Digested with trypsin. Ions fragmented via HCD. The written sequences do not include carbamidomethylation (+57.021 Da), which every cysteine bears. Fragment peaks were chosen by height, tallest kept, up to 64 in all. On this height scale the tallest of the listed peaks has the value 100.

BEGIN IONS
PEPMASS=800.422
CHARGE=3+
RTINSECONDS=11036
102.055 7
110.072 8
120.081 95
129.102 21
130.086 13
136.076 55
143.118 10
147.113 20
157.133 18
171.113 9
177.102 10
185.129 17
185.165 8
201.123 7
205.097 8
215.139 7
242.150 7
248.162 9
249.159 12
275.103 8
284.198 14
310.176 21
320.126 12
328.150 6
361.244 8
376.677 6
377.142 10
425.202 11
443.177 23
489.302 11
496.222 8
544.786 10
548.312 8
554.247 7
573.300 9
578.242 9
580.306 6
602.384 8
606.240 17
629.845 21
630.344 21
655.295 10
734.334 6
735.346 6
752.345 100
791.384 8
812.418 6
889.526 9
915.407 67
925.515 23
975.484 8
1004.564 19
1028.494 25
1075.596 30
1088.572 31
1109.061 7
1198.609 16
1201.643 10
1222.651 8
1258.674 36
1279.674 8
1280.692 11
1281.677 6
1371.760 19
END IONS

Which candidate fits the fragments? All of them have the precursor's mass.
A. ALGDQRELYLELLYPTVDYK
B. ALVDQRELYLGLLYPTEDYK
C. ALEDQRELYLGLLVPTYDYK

Candidate B: ALVDQRELYLGLLYPTEDYK. The b and y ion matches total 6 for A, 21 for B and 4 for C.

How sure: very high
Fragment matches: {"102.055": "imm(E)", "129.102": "y1-H2O+", "130.086": "y1-NH3+", "136.076": "imm(Y)", "143.118": "int(LG-CO)", "147.113": "y1+", "157.133": "a2+", "171.113": "int(LG)", "185.129": "b2+", "284.198": "b3+", "310.176": "y2+", "328.150": "y5++", "376.677": "y6++", "425.202": "y3+", "443.177": "int(PTED)", "544.786": "b9++", "554.247": "y4+", "606.240": "int(PTEDY)", "629.845": "b11++", "630.344": "b11++ isotope", "655.295": "y5+", "734.334": "y6-H2O+", "752.345": "y6+", "812.418": "b7+", "915.407": "y7+", "925.515": "b8+", "1028.494": "y8+", "1088.572": "b9+", "1198.609": "y10+", "1201.643": "b10+", "1258.674": "b11+", "1371.760": "b12+"}